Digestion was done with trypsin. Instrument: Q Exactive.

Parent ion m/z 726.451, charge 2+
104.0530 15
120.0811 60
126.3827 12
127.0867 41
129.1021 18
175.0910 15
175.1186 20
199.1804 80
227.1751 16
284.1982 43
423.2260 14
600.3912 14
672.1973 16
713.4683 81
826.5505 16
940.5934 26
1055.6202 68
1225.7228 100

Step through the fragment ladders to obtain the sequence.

Charge 2+ and m/z 726.451 put the neutral mass of the precursor at 1450.887 Da.

y ions: C-terminus first, starting mass water plus a proton (19.018):
y1 175.1186: +156.1008 = R
y? 713.4683: +538.3497 = a gap, not read here
y? 826.5505: +113.0822 = L/I
y? 940.5934: +114.0429 = N
y? 1055.6202: +115.0268 = D
y? 1225.7228: +170.1026 = possibly A + V, or G + L/I
Between the last y ion and the whole peptide (MH+): 226.17 = perhaps L/I + L/I

From the N-terminus, the b series, with one proton (1.007) as its origin:
b2 227.1751: +226.1678 = perhaps L/I + L/I
b3 284.1982: +57.0231 = G

Across the two ladders, b 284.1982 to the complement of y 1055.6202: 113.08 = L/I

From these steps alone: (226.1678 Da)GLDNL(538.3497 Da)R. Leu and Ile weigh the same, so both are written L.

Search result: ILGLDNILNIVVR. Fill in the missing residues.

226.1678 = IL (calculated 226.168)
538.3497 = LNIVV (calculated 538.348)
Total: 1450.887 Da calculated, 1450.887 Da from the precursor.

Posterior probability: 0.99
Identified fragments: 175.12: y1 | 713.47: y6 | 826.55: y7 | 940.59: y8 | 1055.62: y9 | 1225.72: y11 | 227.18: b2 | 284.20: b3 | 199.18: a2